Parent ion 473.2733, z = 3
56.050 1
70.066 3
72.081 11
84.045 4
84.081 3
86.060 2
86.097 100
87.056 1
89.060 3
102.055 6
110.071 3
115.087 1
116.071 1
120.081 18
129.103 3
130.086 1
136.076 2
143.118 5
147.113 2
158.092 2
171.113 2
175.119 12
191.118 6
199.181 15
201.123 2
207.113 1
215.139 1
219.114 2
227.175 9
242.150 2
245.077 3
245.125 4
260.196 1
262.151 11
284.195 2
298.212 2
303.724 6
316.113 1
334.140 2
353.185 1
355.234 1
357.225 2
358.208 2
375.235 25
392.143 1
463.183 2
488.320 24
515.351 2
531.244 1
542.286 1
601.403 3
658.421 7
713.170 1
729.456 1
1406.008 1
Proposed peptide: LLAFDEAGLLLSR
Certainty: almost certain
Mods: none
Error: +0.3 ppm
Explained intensity: 84%
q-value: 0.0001
Order taken from the database: F4-E6
Peak annotations:
- y1, 175.119
- y2, 262.151
- y3, 375.235
- y4, 488.320
- y5, 601.403
- y6, 658.421
- y7, 729.456
- b2, 227.175
- b3, 298.212
- y1-NH3, 158.092
- y2-NH3, 245.125
- y3-H2O, 357.225
- y3-NH3, 358.208
- a2, 199.181
- int. GL-CO, 143.118
- int. GL, 171.113
- int. AF-CO, 191.118
- int. LS, 201.123
- int. AF, 219.114
- int. AGL, 242.150
- int. DE, 245.077
- int. GLL, 284.195
- int. DEA, 316.113
- int. AFD, 334.140
- int. AGLL, 355.234
- int. FDE, 392.143
- int. AFDE, 463.183
- immonium E-H2O, 84.045
- immonium L/I, 86.097
- immonium E, 102.055
- immonium F, 120.081

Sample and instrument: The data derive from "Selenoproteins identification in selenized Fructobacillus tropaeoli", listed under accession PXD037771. The sample was sourced from Fructobacillus tropaeoli. Recorded for this sample: strain: CRL 2034; material: cell-free extract; medium: MRSf; time: 24 h growth; extract: size-exclusion chromatography selenium peak fraction, trypsin digest. Protein digestion was performed with trypsin. How were the spectra acquired? On Q Exactive HF, using HCD.